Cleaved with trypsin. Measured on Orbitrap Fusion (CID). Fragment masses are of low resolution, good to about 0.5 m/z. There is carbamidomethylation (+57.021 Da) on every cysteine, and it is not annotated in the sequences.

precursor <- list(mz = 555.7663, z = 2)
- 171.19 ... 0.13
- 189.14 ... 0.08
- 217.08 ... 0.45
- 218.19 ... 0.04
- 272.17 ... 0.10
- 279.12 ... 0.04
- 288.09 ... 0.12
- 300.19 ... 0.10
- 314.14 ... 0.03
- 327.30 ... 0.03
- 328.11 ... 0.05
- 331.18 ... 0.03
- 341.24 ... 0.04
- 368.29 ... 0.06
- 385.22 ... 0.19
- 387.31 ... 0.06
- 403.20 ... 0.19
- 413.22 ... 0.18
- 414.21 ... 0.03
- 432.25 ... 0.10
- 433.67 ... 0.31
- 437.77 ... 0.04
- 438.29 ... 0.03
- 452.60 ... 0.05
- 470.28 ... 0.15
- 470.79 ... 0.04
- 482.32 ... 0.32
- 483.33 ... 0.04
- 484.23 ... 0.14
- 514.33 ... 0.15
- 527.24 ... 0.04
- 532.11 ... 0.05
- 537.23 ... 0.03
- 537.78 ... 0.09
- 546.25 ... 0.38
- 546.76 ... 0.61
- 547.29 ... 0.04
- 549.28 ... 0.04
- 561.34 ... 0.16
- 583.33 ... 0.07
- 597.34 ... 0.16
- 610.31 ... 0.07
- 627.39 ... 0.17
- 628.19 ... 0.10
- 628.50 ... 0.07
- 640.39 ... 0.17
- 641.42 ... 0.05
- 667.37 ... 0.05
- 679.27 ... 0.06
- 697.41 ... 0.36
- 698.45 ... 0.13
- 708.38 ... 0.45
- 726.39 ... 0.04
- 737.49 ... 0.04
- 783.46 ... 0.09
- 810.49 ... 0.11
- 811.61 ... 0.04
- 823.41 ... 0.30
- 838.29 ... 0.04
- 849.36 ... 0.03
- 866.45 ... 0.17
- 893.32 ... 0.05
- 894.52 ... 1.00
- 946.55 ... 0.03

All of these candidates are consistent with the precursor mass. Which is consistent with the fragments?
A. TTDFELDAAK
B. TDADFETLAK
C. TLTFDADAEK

Option B, TDADFETLAK. Matched b and y ions: 2 for A, 11 for B and 0 for C.

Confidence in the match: 0.99
Ion assignments: 894.52: y8, 546.76: parent-H2O^2, 708.38: y6, 217.08: b2, 823.41: y7, 403.20: b4, 385.22: b4-H2O, 561.34: y5, 288.09: b3, 272.17: y5-H2O^2, 432.25: y4, 189.14: a2, 679.27: b6, 532.11: b5-H2O, 893.32: b8, 218.19: y2, 331.18: y3, 314.14: y3-NH3, 946.55: b9-H2O